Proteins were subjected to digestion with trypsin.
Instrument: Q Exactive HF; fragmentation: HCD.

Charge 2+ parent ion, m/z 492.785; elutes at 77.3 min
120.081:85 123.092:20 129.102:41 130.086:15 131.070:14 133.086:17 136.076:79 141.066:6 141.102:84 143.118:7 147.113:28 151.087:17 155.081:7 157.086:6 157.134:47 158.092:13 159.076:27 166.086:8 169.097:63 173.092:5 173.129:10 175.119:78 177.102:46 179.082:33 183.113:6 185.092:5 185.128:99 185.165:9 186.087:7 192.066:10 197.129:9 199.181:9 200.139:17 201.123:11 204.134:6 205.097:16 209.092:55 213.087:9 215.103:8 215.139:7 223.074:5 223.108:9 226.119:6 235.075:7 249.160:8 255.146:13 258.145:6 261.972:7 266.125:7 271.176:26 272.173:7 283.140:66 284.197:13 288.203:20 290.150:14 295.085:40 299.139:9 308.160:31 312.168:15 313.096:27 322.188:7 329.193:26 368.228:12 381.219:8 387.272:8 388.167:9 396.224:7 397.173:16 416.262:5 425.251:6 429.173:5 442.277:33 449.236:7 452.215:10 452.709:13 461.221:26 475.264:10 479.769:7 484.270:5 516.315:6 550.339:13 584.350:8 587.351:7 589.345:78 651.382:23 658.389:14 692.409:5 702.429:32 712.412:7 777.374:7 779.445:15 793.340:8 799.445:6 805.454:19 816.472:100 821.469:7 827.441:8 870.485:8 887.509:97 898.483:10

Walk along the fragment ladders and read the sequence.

Precursor record: m/z 492.785 | charge 2+ | neutral mass 983.555 Da.

y ladder (C-terminus first), start = water + proton (19.018):
y1 175.119: +156.101 = R
y2 272.173: +97.054 = P
y3 329.193: +57.020 = G
y4 442.277: +113.084 = L/I
y5 589.345: +147.068 = F
y6 702.429: +113.084 = L/I
y7 816.472: +114.043 = N
y8 887.509: +71.037 = A
MH+ - last y ion: 97.05 = P

b ladder (N-terminus first), start = proton (1.007):
b2 169.097: +168.090 = a gap consistent with A + P
b3 283.140: +114.043 = N
b4 396.224: +113.084 = L/I

Spectrum assigned to PANIFLGPR (calc. 983.555 Da). Telling L from I takes more than these masses.

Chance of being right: 0.99
Identified fragments: imm(F) (120.081), a2 (141.102), b2-H2O (151.087), int GP (155.081), y1-NH3 (158.092), b2 (169.097), y1 (175.119), int AN (186.087), a3 (255.146), y2 (272.173), b3 (283.140), y3-NH3 (312.168), y3 (329.193), a4 (368.228), b4 (396.224), y4-NH3 (425.251), y4 (442.277), precursor-NH3++ (484.270), y5 (589.345), y6 (702.429), y7-NH3 (799.445), y7 (816.472), y8-NH3 (870.485), y8 (887.509)